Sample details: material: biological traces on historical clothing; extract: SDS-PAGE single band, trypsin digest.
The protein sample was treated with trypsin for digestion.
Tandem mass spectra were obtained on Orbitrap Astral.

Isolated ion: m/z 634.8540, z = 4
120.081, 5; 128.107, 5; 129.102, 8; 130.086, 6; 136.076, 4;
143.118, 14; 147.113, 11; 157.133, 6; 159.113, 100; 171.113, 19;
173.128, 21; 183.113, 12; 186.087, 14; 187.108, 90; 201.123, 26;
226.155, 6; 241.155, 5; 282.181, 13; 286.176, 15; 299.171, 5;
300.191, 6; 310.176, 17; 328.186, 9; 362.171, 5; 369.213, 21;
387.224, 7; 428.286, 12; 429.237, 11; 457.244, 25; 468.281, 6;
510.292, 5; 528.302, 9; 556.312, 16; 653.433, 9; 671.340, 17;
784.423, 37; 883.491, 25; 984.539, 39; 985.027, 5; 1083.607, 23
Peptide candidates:
#1 VALGQVSQAFDHFIELQPKPLAK, uncertain, 60%
#2 something unlisted, uncertain, 40%
Labelled peaks:
201.123 y2-NH3
171.113 b2
143.118 a2
428.286 y4
147.113 y1
653.433 y6
129.102 y1-H2O
130.086 y1-NH3
120.081 imm. F
985.027 y17^2+
Apparently also in the isolation window: SVVTVIDVFYK [z=2] - b2 187.108, b3 286.176, y2 310.176, b4 387.224, y3 457.244, y4 556.312, y5 671.340, y6 784.423, y7 883.491, y8 984.539, y9 1083.607